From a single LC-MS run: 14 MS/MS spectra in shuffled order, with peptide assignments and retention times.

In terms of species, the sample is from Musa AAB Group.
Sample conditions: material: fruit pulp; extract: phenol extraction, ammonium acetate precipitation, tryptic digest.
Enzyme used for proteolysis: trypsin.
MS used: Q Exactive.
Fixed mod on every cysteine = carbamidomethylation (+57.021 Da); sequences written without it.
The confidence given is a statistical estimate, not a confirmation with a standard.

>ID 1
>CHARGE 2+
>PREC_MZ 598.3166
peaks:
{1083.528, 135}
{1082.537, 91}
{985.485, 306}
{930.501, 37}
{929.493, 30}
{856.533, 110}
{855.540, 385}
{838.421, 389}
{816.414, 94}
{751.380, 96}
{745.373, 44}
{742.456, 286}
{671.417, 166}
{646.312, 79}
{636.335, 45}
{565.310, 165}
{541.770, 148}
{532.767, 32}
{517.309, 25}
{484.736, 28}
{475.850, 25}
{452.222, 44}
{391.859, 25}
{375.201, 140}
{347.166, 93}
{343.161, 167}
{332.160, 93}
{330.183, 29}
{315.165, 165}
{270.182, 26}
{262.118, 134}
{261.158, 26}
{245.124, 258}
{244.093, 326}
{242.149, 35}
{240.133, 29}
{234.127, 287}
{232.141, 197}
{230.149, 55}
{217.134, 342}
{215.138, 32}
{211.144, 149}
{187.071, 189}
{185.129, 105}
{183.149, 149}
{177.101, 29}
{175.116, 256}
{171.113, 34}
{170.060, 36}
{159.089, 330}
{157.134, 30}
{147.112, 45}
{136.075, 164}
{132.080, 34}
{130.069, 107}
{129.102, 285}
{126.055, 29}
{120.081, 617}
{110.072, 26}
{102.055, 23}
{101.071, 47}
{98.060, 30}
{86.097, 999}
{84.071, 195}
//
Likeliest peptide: IPFSWINYR (confidence 0.99)
Fragment annotation:
86.097 imm L/I
120.081 imm F
136.075 imm Y
159.089 imm W
175.116 y1
183.149 a2
211.144 b2
332.160 internal-PFS
452.222 y3
484.736 y7-NH3^2
532.767 y8-H2O^2
541.770 y8^2
565.310 y4
751.380 y5
838.421 y6
985.485 y7
1082.537 y8
Elution time: 36.8 minutes

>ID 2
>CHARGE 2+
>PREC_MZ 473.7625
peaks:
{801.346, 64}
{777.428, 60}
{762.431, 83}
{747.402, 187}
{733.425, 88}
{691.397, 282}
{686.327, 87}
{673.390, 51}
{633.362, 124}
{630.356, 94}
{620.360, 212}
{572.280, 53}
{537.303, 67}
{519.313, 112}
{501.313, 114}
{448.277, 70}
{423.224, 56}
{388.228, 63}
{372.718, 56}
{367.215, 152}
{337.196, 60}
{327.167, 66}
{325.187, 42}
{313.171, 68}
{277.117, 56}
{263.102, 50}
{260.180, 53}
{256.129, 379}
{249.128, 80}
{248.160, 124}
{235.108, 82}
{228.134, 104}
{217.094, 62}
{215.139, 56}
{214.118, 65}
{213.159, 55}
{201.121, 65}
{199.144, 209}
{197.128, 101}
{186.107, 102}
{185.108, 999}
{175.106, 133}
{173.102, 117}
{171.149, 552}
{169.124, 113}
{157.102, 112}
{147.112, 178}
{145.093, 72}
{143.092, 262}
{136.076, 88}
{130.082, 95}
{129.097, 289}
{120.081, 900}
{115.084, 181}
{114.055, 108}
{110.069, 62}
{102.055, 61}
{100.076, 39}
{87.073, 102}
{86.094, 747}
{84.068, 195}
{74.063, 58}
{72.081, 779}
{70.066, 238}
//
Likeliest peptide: (+42.01)-AAAATASLTK (confidence 0.99)
Fragment annotation:
86.094 imm L/I
114.055 b1
147.112 y1
214.118 internal-AAA
228.134 a3
248.160 y2
256.129 b3
327.167 b4
337.196 y7-H2O^2
372.718 y8-H2O^2
448.277 y4
519.313 y5
620.360 y6
673.390 y7-H2O
691.397 y7
762.431 y8
Elution time: 29.5 minutes

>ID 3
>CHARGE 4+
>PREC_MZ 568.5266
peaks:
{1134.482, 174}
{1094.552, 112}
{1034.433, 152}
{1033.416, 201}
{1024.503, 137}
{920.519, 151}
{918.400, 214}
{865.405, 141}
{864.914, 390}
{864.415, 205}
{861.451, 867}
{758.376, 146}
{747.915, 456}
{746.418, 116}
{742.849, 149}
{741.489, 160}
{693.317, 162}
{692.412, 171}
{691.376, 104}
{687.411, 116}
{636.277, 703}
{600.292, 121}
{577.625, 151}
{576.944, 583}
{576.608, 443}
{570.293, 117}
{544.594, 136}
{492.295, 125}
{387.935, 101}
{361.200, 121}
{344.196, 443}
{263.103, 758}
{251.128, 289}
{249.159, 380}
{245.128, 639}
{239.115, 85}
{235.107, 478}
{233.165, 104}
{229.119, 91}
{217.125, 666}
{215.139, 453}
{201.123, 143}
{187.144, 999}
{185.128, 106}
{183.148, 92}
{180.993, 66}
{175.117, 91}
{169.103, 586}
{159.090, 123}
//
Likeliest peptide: FDLPAPFVLHTDCPHYWR (confidence 0.99)
Fragment annotation:
159.090 imm W
175.117 y1
235.107 a2
263.103 b2
344.196 internal-PFV
361.200 y2
576.608 y13^3
576.944 y13^3 iso1
600.292 y14^3
636.277 y9^2
758.376 y5
864.415 y13^2
864.914 y13^2 iso1
865.405 b15-H2O^2
918.400 y6
1033.416 y7
1134.482 y8
Elution time: 37.3 minutes

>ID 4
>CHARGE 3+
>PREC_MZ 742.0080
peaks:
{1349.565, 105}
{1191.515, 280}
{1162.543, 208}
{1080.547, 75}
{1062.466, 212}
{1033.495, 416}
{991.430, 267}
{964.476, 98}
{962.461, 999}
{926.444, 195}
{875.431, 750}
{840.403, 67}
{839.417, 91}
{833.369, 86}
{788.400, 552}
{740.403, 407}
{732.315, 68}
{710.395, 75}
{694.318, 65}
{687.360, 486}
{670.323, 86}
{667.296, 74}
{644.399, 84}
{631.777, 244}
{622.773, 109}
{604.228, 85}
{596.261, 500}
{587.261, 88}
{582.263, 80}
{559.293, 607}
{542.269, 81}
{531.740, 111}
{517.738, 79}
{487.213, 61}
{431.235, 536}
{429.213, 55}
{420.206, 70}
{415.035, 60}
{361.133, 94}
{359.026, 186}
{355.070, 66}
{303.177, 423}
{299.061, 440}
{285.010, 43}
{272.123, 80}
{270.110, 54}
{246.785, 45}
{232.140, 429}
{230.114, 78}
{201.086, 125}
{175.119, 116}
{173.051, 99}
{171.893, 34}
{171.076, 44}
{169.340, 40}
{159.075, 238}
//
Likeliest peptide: TGSDENKTSAAEASSTQQQAGR (confidence 0.99)
Fragment annotation:
159.075 b2
175.119 y1
201.086 internal-AE
230.114 internal-TQ
232.140 y2
272.123 internal-AAE
303.177 y3
361.133 b4
429.213 y8-H2O^2
431.235 y4
487.213 b10-H2O^2
531.740 b11^2
542.269 y5-NH3
559.293 y5
587.261 b12-H2O^2
596.261 b12^2
622.773 b13-H2O^2
631.777 b13^2
670.323 y6-NH3
687.360 y6
732.315 b7
788.400 y7
833.369 b8
875.431 y8
962.461 y9
991.430 b10
1033.495 y10
1062.466 b11
1162.543 y11
1191.515 b12
1349.565 b14
Elution time: 17.9 minutes

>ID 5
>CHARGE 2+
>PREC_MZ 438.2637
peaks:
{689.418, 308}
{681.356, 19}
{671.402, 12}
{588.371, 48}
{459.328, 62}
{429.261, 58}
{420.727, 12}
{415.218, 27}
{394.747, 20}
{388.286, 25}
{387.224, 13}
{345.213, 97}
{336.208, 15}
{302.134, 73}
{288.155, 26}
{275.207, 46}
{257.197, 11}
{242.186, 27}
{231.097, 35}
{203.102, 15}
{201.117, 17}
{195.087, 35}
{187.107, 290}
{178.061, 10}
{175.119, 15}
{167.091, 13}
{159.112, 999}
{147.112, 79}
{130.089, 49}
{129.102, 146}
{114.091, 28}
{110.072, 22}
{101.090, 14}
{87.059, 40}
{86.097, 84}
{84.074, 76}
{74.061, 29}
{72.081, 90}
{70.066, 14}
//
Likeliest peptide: SVTEALKK (confidence 0.99)
Fragment annotation:
72.081 imm V
74.061 imm T
86.097 imm L/I
129.102 y1-H2O
147.112 y1
159.112 a2
187.107 b2
203.102 internal-TE-CO
231.097 internal-TE
242.186 internal-LK
257.197 y2-H2O
275.207 y2
288.155 b3
302.134 internal-TEA
336.208 y6-H2O^2
345.213 y6^2
394.747 y7^2
415.218 internal-TEAL
429.261 precursor-H2O^2
459.328 y4
588.371 y5
671.402 y6-H2O
689.418 y6
Elution time: 15.3 minutes

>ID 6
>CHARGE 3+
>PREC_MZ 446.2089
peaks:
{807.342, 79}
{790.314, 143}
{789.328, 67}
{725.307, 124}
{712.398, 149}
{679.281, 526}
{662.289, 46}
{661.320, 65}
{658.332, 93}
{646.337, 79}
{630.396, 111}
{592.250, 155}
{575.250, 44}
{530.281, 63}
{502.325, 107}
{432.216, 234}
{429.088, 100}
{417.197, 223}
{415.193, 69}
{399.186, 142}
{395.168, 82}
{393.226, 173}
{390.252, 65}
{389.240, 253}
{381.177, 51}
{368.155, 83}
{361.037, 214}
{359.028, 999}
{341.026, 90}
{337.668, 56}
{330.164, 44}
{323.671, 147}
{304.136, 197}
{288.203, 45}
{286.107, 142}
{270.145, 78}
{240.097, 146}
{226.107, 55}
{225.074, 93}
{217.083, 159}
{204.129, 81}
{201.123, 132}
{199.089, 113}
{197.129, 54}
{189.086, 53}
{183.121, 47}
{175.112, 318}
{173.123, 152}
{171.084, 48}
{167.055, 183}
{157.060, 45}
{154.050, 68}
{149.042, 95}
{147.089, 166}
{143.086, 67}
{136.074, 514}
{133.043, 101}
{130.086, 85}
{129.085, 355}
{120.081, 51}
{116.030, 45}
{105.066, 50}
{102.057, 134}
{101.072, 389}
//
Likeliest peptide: LSSEIQSCQER (confidence 0.99)
Fragment annotation:
101.072 imm Q
133.043 imm C(cam)
201.123 b2
270.145 b3-H2O
330.164 internal-SEI
395.168 y6-H2O^2
399.186 b4-H2O
415.193 y3-NH3
417.197 b4
432.216 y3
530.281 b5
592.250 y4
679.281 y5
789.328 y6-H2O
790.314 y6-NH3
807.342 y6
Elution time: 22.6 minutes

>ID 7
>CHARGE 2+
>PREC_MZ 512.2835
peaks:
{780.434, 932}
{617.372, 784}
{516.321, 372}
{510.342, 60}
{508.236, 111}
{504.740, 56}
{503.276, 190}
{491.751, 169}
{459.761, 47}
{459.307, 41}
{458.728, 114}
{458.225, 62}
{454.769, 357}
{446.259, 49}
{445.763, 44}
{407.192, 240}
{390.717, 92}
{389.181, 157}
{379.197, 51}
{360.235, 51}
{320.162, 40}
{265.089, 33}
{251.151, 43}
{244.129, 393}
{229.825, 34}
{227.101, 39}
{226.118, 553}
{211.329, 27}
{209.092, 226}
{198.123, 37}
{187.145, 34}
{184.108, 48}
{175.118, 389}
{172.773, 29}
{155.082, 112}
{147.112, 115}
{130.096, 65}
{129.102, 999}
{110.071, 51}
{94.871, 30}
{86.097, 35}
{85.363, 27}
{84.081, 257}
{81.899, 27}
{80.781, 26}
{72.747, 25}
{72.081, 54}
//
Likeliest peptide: DKYTGVGKR (confidence 0.99)
Fragment annotation:
72.081 imm V
84.081 imm K-NH3
175.118 y1
226.118 b2-H2O
227.101 b2-NH3
244.129 b2
360.235 y3
379.197 a3
389.181 b3-H2O
390.717 y7^2
407.192 b3
445.763 y8-H2O^2
446.259 y8-NH3^2
454.769 y8^2
459.307 y4
503.276 precursor-H2O^2
508.236 b4
516.321 y5
617.372 y6
780.434 y7
Elution time: 13.0 minutes

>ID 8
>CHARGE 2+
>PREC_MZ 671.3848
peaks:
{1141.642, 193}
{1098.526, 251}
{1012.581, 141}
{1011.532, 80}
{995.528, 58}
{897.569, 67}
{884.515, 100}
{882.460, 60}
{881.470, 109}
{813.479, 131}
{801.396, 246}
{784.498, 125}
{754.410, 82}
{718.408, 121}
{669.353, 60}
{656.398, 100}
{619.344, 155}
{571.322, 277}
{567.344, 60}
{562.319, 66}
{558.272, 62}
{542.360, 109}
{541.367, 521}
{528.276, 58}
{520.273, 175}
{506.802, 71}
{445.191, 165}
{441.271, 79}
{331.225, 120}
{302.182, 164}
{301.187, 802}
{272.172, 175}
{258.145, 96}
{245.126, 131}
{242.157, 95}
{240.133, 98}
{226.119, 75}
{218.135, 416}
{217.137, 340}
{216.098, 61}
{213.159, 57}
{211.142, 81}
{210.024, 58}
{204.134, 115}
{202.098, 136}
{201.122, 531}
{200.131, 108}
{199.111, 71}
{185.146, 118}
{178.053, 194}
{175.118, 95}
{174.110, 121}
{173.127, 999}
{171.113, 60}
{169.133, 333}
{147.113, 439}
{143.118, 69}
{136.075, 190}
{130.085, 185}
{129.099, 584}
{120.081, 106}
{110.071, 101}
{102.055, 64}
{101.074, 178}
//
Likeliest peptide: TVEDLKDPLIAK (confidence 0.99)
Fragment annotation:
102.055 imm E
130.085 y1-NH3
147.113 y1
173.127 a2
201.122 b2
445.191 b4
506.802 y9^2
541.367 y5
558.272 b5
562.319 y10-H2O^2
571.322 y10^2
656.398 y6
669.353 b6-NH3
784.498 y7
801.396 b7
897.569 y8
1011.532 b9
1141.642 y10
Likely co-fragmented peptide: LMGCYVVGSAGTK, charge 2, m/z 671.83; its peaks: y6 520.273, y8 718.408, y9 881.470, y11 1098.526
Elution time: 29.3 minutes

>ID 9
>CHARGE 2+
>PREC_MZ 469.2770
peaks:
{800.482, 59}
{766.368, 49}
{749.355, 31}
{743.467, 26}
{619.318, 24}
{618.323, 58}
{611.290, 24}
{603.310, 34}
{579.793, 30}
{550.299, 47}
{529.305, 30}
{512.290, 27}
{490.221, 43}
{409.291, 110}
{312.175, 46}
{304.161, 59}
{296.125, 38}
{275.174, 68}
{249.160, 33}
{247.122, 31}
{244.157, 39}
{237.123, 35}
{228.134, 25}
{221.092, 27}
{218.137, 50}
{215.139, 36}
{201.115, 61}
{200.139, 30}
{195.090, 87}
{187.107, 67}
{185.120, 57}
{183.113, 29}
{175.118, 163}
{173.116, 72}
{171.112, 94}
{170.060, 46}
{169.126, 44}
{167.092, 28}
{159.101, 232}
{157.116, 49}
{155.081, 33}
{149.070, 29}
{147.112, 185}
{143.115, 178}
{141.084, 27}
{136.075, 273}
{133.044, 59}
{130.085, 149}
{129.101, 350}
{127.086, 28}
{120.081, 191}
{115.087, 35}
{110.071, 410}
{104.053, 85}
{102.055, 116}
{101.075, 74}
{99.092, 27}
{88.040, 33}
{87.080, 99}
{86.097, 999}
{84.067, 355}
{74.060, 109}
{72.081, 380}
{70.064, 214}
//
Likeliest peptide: HGIELIGAK (confidence 0.99)
Fragment annotation:
86.097 imm L/I
102.055 imm E
110.071 imm H
129.101 y1-H2O
130.085 y1-NH3
147.112 y1
167.092 a2
195.090 b2
200.139 y2-H2O
275.174 y3
550.299 b5
743.467 y7
800.482 y8
Elution time: 25.1 minutes

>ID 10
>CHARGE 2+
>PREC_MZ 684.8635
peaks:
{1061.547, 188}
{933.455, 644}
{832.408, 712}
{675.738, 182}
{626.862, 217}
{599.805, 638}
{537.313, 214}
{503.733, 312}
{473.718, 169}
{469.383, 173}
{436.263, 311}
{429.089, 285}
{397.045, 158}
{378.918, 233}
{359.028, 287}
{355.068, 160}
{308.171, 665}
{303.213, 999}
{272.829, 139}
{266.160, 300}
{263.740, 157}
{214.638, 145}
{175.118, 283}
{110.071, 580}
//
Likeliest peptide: AVHKTPTTDDKR (confidence 0.99)
Fragment annotation:
110.071 imm H
175.118 y1
266.160 internal-HK
303.213 y2
308.171 b3
436.263 b4
537.313 b5
599.805 y10^2
832.408 y7
933.455 y8
1061.547 y9
Elution time: 11.6 minutes

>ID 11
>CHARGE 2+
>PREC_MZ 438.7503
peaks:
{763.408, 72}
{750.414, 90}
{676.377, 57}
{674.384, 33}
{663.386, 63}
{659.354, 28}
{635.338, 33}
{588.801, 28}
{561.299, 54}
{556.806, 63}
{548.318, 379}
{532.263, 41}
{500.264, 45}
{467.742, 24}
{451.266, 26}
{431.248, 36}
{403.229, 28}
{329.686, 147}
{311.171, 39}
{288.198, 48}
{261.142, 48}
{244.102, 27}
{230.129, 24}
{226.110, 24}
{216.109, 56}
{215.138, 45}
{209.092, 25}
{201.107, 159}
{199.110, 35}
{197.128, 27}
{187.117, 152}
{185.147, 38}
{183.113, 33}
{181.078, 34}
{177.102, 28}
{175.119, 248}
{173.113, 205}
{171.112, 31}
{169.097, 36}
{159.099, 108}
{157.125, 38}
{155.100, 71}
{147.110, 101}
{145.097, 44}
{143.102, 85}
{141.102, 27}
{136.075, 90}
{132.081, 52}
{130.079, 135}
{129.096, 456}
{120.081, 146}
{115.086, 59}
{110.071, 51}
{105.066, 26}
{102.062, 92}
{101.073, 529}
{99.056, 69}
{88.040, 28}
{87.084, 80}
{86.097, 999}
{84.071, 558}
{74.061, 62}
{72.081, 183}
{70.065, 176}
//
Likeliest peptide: LSQPYIR (confidence 0.99)
Fragment annotation:
70.065 imm P
86.097 imm L/I
136.075 imm Y
175.119 y1
183.113 b2-H2O
311.171 b3-H2O
451.266 y3
548.318 y4
659.354 y5-NH3
676.377 y5
763.408 y6
Elution time: 25.6 minutes

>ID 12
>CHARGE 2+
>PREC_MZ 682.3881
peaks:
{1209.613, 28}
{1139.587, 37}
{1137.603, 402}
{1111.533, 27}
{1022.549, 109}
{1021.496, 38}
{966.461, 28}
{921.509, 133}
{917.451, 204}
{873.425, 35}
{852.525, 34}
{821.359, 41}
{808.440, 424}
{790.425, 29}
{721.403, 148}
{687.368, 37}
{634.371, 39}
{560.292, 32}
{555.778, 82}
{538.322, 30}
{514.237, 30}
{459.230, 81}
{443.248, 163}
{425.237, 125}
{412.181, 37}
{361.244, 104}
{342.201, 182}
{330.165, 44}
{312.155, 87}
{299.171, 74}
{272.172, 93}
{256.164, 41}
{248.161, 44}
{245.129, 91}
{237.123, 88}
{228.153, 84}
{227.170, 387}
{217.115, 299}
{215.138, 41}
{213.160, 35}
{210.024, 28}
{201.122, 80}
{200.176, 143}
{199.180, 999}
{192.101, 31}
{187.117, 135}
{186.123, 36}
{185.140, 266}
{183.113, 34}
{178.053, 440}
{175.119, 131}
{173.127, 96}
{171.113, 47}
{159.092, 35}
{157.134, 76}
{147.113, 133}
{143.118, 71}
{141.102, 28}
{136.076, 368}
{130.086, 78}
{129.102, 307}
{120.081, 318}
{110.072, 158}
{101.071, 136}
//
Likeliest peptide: LIDTLSSSSVLTK (confidence 0.99)
Fragment annotation:
129.102 y1-H2O
130.086 y1-NH3
147.113 y1
199.180 a2
248.161 y2
312.155 internal-IDT-H2O
330.165 internal-IDT
342.201 b3
361.244 y3
425.237 b4-H2O
443.248 b4
538.322 b5-H2O
560.292 y11-H2O^2
634.371 y6
721.403 y7
790.425 y8-H2O
808.440 y8
921.509 y9
1137.603 y11
Elution time: 32.1 minutes

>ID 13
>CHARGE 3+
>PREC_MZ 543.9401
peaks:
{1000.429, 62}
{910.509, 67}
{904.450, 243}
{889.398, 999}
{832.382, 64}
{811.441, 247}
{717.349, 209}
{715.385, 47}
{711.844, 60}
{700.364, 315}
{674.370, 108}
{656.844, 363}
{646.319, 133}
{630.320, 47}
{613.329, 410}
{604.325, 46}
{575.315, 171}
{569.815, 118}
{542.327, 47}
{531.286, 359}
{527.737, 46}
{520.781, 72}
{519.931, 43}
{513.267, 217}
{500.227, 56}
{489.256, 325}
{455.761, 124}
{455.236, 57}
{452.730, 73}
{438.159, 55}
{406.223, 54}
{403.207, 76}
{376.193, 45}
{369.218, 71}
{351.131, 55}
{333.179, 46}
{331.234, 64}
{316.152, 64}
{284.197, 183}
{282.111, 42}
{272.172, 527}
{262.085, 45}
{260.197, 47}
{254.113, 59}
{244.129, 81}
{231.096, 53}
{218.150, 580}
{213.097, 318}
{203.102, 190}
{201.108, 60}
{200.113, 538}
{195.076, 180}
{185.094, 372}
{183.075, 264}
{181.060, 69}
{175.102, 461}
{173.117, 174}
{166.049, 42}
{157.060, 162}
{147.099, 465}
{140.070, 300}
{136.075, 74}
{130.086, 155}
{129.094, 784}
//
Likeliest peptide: ETSSSIDVHVNKDAK (confidence 0.99)
Fragment annotation:
130.086 y1-NH3
203.102 a2
218.150 y2
231.096 b2
316.152 y3-NH3
333.179 y3
406.223 y7^2
455.761 y8^2
513.267 y9^2
569.815 y10^2
575.315 y5
604.325 y11-H2O^2
613.329 y11^2
656.844 y12^2
700.364 y13^2
811.441 y7
910.509 y8
Likely co-fragmented peptide: AQGDADGALDR, charge 2, m/z 544.75; its peaks: y5 531.286, y6 646.319, y7 717.349, y8 832.382, y9 889.398
Elution time: 19.7 minutes

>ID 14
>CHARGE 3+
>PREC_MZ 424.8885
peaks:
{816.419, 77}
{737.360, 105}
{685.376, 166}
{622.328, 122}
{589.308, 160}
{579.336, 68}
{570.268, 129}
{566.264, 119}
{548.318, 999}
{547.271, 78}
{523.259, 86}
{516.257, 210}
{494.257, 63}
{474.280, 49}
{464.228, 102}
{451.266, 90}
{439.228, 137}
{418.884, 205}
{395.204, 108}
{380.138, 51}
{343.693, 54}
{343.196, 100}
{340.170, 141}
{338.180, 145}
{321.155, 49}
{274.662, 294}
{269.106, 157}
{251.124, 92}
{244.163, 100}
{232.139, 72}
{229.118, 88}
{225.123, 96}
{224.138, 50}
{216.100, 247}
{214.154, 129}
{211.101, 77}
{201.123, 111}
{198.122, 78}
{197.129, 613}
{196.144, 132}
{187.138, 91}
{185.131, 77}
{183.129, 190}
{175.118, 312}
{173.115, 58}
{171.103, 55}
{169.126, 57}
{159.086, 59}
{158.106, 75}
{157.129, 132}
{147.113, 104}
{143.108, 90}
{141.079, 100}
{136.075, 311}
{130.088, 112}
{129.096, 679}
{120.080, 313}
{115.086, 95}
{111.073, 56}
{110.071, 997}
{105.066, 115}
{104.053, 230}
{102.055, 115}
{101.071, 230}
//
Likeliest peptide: QLSQMHPIYR (confidence 0.99)
Fragment annotation:
101.071 a1
104.053 imm M
110.071 imm H
111.073 imm H iso1
136.075 imm Y
175.118 y1
201.123 internal-LS
214.154 a2
224.138 b2-H2O
225.123 b2-NH3
269.106 internal-MH
274.662 y4^2
321.155 y2-NH3
338.180 y2
418.884 precursor-H2O^3
439.228 b4-H2O
451.266 y3
464.228 y7-NH3^2
516.257 y8^2
548.318 y4
570.268 b5-H2O
685.376 y5
816.419 y6
Elution time: 25.5 minutes